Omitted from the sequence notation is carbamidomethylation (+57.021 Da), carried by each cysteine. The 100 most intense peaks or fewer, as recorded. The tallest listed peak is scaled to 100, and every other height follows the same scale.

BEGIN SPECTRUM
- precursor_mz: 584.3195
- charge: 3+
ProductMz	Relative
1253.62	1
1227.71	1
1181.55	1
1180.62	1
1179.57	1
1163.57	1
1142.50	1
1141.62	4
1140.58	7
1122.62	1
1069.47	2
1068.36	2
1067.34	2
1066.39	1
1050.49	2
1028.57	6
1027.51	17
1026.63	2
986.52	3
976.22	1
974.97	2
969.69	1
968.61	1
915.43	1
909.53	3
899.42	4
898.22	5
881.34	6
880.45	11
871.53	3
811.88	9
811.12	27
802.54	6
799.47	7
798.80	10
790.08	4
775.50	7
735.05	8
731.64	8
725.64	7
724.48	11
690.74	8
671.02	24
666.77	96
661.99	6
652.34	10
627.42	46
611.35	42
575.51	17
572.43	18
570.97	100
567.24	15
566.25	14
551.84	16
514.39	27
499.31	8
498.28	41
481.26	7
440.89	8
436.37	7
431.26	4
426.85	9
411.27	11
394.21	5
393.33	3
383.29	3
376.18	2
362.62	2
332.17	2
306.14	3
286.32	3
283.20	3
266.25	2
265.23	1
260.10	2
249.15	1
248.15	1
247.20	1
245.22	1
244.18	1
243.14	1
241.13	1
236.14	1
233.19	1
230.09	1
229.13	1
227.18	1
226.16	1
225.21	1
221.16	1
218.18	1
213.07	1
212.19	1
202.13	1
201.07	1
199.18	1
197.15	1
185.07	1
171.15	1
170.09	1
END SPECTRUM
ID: R(+10.01)LDQELDFILSQQK(+8.01) (near certain)
Error: -0.8 ppm
Matched intensity: 58%
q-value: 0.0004
Protein's organism: Homo sapiens
Precursor neutral mass: 1749.937 Da
Order taken from the database: R1-E5
What each peak is: y2 (283.20) | y3 (411.27) | y4 (498.28) | y5 (611.35) | y5(2+) (306.14) | y6 (724.48) | y7 (871.53) | y7(2+) (436.37) | y8 (986.52) | b5 (652.34) | b6(2+) (383.29) | b7 (880.45) | b7(2+) (440.89) | b8 (1027.51) | b8(2+) (514.39) | b9 (1140.58) | b9(2+) (570.97) | b10(2+) (627.42) | b11(2+) (671.02) | b12(2+) (735.05) | b13(2+) (798.80) | y3-H2O (393.33) | y3-NH3 (394.21) | y4-NH3 (481.26) | b11-H2O(2+) (661.99) | b13-H2O(2+) (790.08) | y4 M+1 (499.31) | y6 M+1 (725.64) | b7 M+1 (881.34) | b8 M+1 (1028.57) | b9 M+1 (1141.62)

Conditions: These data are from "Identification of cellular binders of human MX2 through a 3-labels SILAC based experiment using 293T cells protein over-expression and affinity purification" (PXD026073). Biological source: Homo sapiens. The study searches for cellular proteins that bind the interferon-induced antiviral protein MX2 in human 293T cells. Tagged MX2, MX1, the MX2 R11-13A mutant, GFP or GFP fused to the MX2 amino-terminal domain, or empty vector were over-expressed in cells labelled by 3-plex SILAC, affinity purified, pooled and compared by binding protein ratios. Sample conditions: strain: 293T; material: cell lysate; extract: streptavidin affinity purification. Digestion was done with trypsin. Measured on LTQ Orbitrap Velos. Fragment masses are of low resolution, good to about 0.5 m/z.